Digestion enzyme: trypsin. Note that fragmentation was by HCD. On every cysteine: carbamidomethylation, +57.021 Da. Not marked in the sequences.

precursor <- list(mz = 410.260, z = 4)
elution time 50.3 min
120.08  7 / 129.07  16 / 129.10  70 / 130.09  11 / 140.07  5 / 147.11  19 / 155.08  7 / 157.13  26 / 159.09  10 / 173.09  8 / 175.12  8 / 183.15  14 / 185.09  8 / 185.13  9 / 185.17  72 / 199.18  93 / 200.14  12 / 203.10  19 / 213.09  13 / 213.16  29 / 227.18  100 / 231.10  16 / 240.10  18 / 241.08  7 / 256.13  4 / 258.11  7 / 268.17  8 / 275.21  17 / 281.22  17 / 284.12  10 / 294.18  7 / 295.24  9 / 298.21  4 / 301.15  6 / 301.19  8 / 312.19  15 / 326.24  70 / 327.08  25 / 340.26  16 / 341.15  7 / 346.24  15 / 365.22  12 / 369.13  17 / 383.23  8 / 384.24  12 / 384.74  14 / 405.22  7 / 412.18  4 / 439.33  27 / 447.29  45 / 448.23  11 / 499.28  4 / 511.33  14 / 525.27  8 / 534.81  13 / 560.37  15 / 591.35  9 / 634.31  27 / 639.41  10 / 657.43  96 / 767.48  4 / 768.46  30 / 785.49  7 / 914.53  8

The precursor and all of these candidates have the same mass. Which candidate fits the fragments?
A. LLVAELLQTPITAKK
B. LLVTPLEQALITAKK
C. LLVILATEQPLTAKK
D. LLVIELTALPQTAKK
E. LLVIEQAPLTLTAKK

C
Ion types: b and y; matched: 9 for A, 7 for B, 11 for C, 8 for D and 9 for E.

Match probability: 99%
Annotation: y1-H2O at 129.10, y1-NH3 at 130.09, y1 at 147.11, internal AT-H2O at 155.08, internal LA-CO at 157.13, internal AT at 173.09, internal LA at 185.13, internal LV-CO at 185.17, a2 at 199.18, internal AK at 200.14, internal TE-CO at 203.10, internal TE-H2O at 213.09, internal LV at 213.16, b2 at 227.18, internal TE at 231.10, internal EQ-H2O at 240.10, internal EQ at 258.11, y2 at 275.21, internal PLT-H2O at 294.18, internal ILA at 298.21, internal TAK at 301.19, internal PLT at 312.19, b3 at 326.24, y3 at 346.24, internal PLTA at 383.23, y7-H2O 2+ at 384.24, y7-NH3 2+ at 384.74, b4 at 439.33, y4 at 447.29, y9-H2O 2+ at 499.28, internal PLTAK at 511.33, y10-H2O 2+ at 534.81, y5 at 560.37, y11-H2O 2+ at 591.35, y6 at 657.43, y7-H2O at 767.48, y7-NH3 at 768.46, y7 at 785.49, y8 at 914.53